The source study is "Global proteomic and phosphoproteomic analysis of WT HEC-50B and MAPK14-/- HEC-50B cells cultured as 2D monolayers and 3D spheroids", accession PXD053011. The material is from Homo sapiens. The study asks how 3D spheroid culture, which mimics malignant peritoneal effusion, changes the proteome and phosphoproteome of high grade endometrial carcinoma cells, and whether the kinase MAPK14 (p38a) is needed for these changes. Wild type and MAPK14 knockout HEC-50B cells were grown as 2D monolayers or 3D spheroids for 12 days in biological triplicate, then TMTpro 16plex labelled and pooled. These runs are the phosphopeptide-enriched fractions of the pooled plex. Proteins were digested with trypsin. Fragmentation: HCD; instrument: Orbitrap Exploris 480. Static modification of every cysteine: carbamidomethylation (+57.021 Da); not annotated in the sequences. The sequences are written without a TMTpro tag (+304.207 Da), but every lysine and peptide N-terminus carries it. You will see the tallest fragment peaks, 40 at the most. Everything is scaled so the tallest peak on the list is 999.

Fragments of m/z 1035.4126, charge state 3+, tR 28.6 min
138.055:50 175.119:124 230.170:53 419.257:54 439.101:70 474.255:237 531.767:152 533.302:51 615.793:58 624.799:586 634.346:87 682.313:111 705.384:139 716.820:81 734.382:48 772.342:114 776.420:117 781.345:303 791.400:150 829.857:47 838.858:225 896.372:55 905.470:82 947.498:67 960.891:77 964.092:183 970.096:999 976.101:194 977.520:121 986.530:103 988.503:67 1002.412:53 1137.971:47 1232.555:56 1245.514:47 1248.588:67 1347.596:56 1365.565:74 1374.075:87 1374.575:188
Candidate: NNTAAET[+79.9663]EDDES[+79.9663]DGEDRGGGTSGSLR
Conf.: secure, 99%
PTMs: phosphorylation on T7 and phosphorylation on S12 | Chemical formula: C107[13C]7H185N35[15N]2O60P2 | Calculated monoisotopic mass: 3103.2213 Da | Precursor mass error: -1.7 ppm | Explained intensity: 55%
Annotation: y13++ (624.799), y16-H3PO4++ (781.345), y10++ (474.255), y17-H3PO4++ (838.858), y11++ (531.767), y9 (791.400), b4 (705.384), y1 (175.119), b5 (776.420), y14++ (682.313), b3 (634.346), b6 (905.470), y15-H3PO4++ (716.820), y19-H3PO4++ (960.891), b7-H3PO4 (988.503), y13 (1248.588), y10 (947.498), y13-H2O++ (615.793), b10-H3PO4 (1347.596), y18-H3PO4++ (896.372), b1 (419.257), b2 (533.302), y8 (734.382)